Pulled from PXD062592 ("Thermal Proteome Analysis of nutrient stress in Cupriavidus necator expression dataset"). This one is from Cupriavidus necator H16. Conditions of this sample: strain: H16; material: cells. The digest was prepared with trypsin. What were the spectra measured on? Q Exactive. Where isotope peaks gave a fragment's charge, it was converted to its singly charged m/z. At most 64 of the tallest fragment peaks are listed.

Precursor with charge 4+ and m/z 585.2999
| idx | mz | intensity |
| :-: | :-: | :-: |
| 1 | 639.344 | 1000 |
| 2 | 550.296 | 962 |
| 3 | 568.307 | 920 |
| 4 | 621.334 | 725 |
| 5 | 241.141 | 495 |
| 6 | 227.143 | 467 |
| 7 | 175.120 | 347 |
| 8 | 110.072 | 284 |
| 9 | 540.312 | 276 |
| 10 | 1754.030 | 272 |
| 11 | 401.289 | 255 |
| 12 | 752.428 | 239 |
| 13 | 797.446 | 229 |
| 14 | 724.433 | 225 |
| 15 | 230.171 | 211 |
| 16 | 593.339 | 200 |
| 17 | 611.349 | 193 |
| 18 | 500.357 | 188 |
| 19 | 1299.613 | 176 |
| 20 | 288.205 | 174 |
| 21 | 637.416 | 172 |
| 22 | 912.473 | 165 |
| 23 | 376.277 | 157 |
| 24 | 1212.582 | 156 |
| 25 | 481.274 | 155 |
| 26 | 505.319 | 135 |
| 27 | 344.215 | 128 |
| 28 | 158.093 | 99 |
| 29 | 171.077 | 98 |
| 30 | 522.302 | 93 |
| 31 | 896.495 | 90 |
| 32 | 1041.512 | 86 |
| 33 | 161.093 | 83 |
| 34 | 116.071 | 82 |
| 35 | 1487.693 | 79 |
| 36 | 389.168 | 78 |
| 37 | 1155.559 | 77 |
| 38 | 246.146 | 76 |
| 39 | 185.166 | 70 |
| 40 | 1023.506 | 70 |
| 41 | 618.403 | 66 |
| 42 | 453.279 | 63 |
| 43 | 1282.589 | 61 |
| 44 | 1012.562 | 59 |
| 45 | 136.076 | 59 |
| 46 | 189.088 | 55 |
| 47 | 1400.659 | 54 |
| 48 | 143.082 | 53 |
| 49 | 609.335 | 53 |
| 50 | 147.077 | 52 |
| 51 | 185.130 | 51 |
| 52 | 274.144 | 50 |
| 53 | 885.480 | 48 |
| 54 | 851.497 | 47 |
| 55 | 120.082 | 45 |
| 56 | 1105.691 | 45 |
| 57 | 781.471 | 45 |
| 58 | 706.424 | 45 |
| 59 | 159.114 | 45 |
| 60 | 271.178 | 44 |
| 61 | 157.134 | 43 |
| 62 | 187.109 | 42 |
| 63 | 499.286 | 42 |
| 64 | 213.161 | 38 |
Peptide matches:
#1 (+229.16)-GGHSAIVSTSGNEDC(+57.02)HVILR (secure)
Modifications: a TMT 6/10/11-plex tag on the N-terminus and carbamidomethylation on C15
Formula: C94[13C]4H161N30[15N]O33S
Calculated monoisotopic mass: 2337.1698 Da
Precursor error: +0.3 ppm
Bond coverage: 18 of 19
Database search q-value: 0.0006
Precursor neutral mass: 2337.170 Da
Order taken from the database: G1-G2
Assignments: 175.120 = y(1) +R, 288.205 = y(2) +L, 401.289 = y(3) +I, 500.357 = y(4) +V, 637.416 = y(5) +H, 797.446 = y(6) +C(+57.02), 912.473 = y(7) +D, 1041.512 = y(8) +E, 1155.559 = y(9) +N, 1212.582 = y(10) +G, 1299.613 = y(11) +S, 1400.659 = y(12) +T, 1487.693 = y(13) +S, 344.215 = b(2) +(+229.16)-GG, 481.274 = b(3) +H, 241.141 = b(3)^2, 568.307 = b(4) +S, 639.344 = b(5) +A, 752.428 = b(6) +I, 851.497 = b(7) +V, 158.093 = y(1)-NH3, 271.178 = y(2)-NH3, 1023.506 = y(8)-H2O, 1282.589 = y(11)-NH3, 550.296 = b(4)-H2O, 621.334 = b(5)-H2O, 453.279 = a(3), 540.312 = a(4), 611.349 = a(5), 724.433 = a(6), 157.134 = internal AI-CO, 159.114 = internal VS-CO, 161.093 = internal ST-CO, 171.077 = internal ST-H2O, 185.130 = internal AI, 185.166 = internal IV-CO, 187.109 = internal VS, 189.088 = internal ST, 213.161 = internal IV, 110.072 = Imm-H, 230.171 = intact tag